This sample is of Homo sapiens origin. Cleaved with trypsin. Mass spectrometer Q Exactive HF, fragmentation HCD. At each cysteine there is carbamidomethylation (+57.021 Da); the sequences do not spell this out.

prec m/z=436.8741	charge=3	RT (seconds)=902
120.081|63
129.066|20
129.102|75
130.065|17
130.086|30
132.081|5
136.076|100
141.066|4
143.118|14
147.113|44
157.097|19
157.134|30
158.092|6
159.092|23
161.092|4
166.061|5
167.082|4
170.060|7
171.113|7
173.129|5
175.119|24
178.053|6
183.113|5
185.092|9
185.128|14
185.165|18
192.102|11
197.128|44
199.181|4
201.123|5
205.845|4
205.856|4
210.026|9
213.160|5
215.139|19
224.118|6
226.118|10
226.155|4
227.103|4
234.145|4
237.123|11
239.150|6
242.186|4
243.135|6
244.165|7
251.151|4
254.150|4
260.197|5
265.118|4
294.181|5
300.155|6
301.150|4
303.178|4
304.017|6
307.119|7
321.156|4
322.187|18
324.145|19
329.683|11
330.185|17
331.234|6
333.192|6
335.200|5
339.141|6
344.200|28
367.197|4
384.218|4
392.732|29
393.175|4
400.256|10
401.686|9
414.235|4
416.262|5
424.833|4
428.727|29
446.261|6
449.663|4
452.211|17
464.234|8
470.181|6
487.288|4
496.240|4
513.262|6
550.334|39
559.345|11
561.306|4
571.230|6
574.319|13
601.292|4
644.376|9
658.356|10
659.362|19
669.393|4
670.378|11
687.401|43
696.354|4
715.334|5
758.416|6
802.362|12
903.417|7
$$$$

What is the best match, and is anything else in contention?
EIYTSNHMWK
Probability correct: 0.99

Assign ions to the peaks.
136.076: imm(Y)
129.102: y1-H2O
147.113: y1
130.086: y1-NH3
159.092: imm(W)
215.139: a2
452.211: y7++
802.362: y6
401.686: y6++
464.234: y3
903.417: y7
339.141: internal SNH
470.181: internal SNHM
333.192: y2
243.135: b2
715.334: y5
393.175: y6-NH3++
601.292: y4
301.150: y4++
Looks chimeric with: SPQLDALK/2 at m/z 436.25, with b2 185.092, y2 260.197, y3 331.234, y4 446.261, y5 559.345, y6 687.401